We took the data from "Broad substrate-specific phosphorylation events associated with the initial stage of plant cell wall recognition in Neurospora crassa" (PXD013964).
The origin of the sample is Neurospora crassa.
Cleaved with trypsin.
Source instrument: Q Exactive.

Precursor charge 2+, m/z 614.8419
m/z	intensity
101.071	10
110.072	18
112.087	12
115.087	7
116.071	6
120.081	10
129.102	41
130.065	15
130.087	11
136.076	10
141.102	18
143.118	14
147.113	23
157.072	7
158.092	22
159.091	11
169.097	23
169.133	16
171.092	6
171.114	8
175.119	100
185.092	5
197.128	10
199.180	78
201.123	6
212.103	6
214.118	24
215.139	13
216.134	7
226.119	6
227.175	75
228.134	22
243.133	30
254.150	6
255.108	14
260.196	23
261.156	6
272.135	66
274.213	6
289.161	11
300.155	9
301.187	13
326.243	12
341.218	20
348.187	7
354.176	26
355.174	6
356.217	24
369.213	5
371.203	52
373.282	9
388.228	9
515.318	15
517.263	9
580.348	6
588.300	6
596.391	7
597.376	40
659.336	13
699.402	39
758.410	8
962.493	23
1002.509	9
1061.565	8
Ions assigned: y1 = 147.113 | y2 = 260.196 | y5 = 515.318 | y7 = 699.402 | y10 = 1002.509 | b2 = 227.175 | y1-H2O = 129.102 | y1-NH3 = 130.087 | a2 = 199.180 | internal PSAL = 369.213
Best candidate: LLTSDPSPSALK (90%)
Modifications: none
Calculated mass: 1227.6711 Da
Mass error: -1.5 ppm
Backbone bonds with an ion: 5 of 11
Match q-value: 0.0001
From protein: Golgi SNAP receptor complex member 1 (NCU02706, Q7SH23)
Position in protein: 73-84
Species: Neurospora crassa